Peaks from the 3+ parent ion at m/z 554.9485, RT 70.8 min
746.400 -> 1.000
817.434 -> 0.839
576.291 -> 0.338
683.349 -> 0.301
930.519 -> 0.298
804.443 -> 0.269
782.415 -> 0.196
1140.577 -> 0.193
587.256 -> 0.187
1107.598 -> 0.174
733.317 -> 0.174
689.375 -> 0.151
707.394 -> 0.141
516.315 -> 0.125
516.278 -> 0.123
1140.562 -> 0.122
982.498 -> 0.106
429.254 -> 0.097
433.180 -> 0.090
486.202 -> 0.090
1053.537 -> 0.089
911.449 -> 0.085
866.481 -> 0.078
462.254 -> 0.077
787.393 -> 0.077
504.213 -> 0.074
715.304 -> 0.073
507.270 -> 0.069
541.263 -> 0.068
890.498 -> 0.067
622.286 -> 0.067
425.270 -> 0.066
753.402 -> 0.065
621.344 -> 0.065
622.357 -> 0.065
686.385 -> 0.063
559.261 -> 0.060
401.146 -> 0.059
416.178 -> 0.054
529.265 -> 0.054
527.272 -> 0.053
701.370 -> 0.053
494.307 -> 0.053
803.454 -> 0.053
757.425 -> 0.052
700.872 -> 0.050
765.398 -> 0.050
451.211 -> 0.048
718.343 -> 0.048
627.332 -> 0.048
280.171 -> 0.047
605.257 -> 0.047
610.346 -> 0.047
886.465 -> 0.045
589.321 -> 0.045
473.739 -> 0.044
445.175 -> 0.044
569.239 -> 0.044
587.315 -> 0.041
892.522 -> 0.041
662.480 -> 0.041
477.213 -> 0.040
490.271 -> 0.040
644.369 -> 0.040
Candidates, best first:
1. SVMDATQIAGLNC(+71.04)LR, confident
Mods: propionamide on C13 | Error: +0.5 ppm | Share of listed intensity explained: 47% | Backbone bonds with an ion: 9 of 14 | Protein: Heat shock 70 kDa protein 4 (HSPA4, P34932) | Taxon: Homo sapiens | Precursor neutral mass: 1661.824 Da
Ion assignments:
m/z 462.254: y3
m/z 576.291: y4
m/z 689.375: y5
m/z 746.400: y6
m/z 817.434: y7
m/z 930.519: y8
m/z 433.180: b4
m/z 504.213: b5
m/z 605.257: b6
m/z 733.317: b7
m/z 559.261: y4-17
m/z 486.202: b5-18
m/z 587.256: b6-18
m/z 715.304: b7-18
m/z 416.178: internal DATQ

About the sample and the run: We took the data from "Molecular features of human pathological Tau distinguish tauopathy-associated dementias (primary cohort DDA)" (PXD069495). Sample species: Homo sapiens. Recorded for this sample: material: cerebral cortex; clinical group: chronic traumatic encephalopathy; extract: sarkosyl-insoluble fraction. Digestion of the proteins employed trypsin. Data were collected on timsTOF Pro.